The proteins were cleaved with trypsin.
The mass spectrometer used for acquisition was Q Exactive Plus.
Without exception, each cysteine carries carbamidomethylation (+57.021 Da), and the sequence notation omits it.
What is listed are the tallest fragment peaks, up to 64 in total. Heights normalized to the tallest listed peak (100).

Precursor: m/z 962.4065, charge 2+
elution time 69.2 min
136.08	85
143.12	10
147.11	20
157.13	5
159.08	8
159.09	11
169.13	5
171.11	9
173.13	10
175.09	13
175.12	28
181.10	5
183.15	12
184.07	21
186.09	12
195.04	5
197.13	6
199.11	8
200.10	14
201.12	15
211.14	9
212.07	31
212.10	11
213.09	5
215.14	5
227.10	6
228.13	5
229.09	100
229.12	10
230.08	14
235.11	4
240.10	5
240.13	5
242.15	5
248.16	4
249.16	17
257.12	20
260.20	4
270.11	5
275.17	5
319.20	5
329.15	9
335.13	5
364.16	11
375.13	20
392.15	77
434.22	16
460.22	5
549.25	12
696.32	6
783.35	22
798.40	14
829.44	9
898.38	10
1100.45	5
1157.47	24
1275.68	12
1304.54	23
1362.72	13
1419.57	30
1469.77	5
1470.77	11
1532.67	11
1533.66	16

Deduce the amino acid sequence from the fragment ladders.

Precursor: m/z 962.4065; charge: 2+; neutral mass: 1922.798 Da.

y series, reading in from the C-terminus, initial value water plus a proton (19.018):
y1 147.11: +128.09 = K
y2 248.16: +101.05 = T
y3 319.20: +71.04 = A
y4 434.22: +115.02 = D
y5 549.25: +115.03 = D
y6 696.32: +147.07 = F
y7 783.35: +87.03 = S
y8 898.38: +115.03 = D
y? 1100.45: +202.07 = a gap (could be A + M, or D + S, in either order)
y? 1157.47: +57.02 = G
y? 1304.54: +147.07 = F
y? 1419.57: +115.03 = D
y? 1532.67: +113.10 = L/I
Whole peptide (MH+) minus the last y ion: 391.14 = an unassigned stretch

The b-ion series, read from the N-terminus, with a start of 1.007 (one proton):
b2 229.09: +228.08 = a gap (could be M + P, or N + N, in either order)
b3 392.15: +163.06 = Y

These steps get as far as <gap 228.08>YLDFG<gap 202.07>DSFDDATK, leaving the gaps open. Each L may be isoleucine.

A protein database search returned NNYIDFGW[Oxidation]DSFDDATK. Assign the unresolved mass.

Gap 228.08 -> NN (228.086)
Gap 202.07 -> W[Oxidation] (202.074)
The peptide's calculated mass is 1922.796 Da.

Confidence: 90%
Peak labels:
imm(Y) 136.08
y1 147.11
imm(W) 159.09
internal ID-CO 201.12
b2-NH3 212.07
b2 229.09
internal ID 229.12
internal SF 235.11
y2 248.16
y3 319.20
a3 364.16
b3-NH3 375.13
b3 392.15
y4 434.22
y5 549.25
y6 696.32
y7 783.35
y8 898.38
y9 1100.45
y10 1157.47
y11 1304.54
y12 1419.57
y13 1532.67
y13 iso1 1533.66